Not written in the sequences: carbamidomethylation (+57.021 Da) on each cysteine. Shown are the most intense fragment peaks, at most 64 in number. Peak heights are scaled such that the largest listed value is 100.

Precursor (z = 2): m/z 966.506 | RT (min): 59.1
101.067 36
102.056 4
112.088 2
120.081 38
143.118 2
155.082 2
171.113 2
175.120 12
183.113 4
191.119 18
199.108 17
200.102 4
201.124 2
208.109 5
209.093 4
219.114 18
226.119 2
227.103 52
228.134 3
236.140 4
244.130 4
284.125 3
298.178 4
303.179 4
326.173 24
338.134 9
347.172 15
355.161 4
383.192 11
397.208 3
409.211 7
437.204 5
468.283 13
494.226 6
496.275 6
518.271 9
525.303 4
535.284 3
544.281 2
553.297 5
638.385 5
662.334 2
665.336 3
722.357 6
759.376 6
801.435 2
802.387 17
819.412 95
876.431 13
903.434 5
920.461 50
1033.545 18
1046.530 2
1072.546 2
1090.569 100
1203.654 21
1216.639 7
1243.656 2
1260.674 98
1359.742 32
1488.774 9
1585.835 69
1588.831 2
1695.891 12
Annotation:
* 175.120 = y1
* 303.179 = y2
* 518.271 = y5
* 665.336 = y6
* 722.357 = y7
* 819.412 = y8
* 920.461 = y9
* 1033.545 = y10
* 1090.569 = y11
* 1203.654 = y12
* 1260.674 = y13
* 1359.742 = y14
* 1488.774 = y15
* 1585.835 = y16
* 219.114 = b2
* 347.172 = b3
* 802.387 = y8-NH3
* 903.434 = y9-NH3
* 1243.656 = y13-NH3
* 1695.891 = y17-H2O
* 191.119 = a2
* 143.118 = internal-GL-CO
* 155.082 = internal-PG
* 171.113 = internal-GL
* 199.108 = internal-TP
* 200.102 = internal-AQ
* 209.093 = internal-PE-H2O
* 226.119 = internal-QP
* 227.103 = internal-PE
* 228.134 = internal-GLG
* 326.173 = internal-PEV
* 355.161 = internal-QPE
* 383.192 = internal-PEVG
* 496.275 = internal-PEVGL
* 553.297 = internal-PEVGLG
* 102.056 = imm E
* 112.088 = imm R-NH3
* 120.081 = imm F
Assignment: FAQPEVGLGITPGFGGTQR, probability 0.99
Theoretical neutral mass: 1930.9901 Da | Explained intensity: 84% | Backbone bonds with an ion: 15 of 18 | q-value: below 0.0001 | From protein: 3-hydroxybutyryl-CoA dehydratase (crt, A0A0B7GTK2) | Residues: 128-146 | Neutral mass: 1930.997 Da | Residues the ladder does not order: F1-A2, G15-T17

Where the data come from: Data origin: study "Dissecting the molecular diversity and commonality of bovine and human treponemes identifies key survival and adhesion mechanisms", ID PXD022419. The sample: material: cell pellet. Digestion: trypsin. Spectra were acquired on Q Exactive.